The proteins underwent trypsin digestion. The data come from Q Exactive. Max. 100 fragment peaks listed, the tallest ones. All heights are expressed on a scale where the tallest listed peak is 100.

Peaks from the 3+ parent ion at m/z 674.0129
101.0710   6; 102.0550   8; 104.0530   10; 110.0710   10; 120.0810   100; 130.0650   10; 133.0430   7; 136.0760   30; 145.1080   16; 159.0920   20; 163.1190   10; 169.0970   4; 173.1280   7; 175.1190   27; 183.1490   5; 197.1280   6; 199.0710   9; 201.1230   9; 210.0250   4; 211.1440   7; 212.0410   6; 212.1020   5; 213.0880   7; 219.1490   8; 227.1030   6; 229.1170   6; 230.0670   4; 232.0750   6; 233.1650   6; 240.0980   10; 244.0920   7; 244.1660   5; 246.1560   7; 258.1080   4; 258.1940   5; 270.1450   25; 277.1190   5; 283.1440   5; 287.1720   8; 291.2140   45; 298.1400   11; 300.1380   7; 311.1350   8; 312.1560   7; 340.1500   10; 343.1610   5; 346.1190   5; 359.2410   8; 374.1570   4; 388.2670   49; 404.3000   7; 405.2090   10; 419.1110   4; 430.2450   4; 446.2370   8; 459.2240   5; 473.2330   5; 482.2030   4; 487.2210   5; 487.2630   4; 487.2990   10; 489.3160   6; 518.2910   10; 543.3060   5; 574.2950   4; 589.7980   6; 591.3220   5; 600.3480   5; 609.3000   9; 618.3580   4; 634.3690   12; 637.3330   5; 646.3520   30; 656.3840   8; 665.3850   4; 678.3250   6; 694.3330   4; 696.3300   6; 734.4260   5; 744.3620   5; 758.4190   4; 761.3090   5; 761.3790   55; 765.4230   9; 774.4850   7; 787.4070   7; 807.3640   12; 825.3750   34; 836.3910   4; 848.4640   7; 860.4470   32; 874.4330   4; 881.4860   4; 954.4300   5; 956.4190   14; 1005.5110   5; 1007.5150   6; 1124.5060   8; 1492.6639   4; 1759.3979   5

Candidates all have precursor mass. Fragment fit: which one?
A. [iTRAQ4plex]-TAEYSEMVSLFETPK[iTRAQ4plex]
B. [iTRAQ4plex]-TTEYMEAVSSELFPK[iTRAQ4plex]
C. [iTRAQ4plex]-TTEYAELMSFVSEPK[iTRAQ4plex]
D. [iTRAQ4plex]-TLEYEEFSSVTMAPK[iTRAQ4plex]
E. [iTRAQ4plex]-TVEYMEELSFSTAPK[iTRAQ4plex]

(A)

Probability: 0.99
Annotated peaks: 102.06 is imm. E, 104.05 is imm. M, 120.08 is imm. F, 136.08 is imm. Y, 145.11 is cleaved tag, 246.16 is b1, 291.21 is y1, 388.27 is y2, 446.24 is b3, 489.32 is y3, 600.35 is y4-H2O, 609.30 is b4, 618.36 is y4, 678.33 is b5-H2O, 696.33 is b5, 765.42 is y5, 807.36 is b6-H2O, 825.38 is b6, 956.42 is b7, 1124.51 is b9-H2O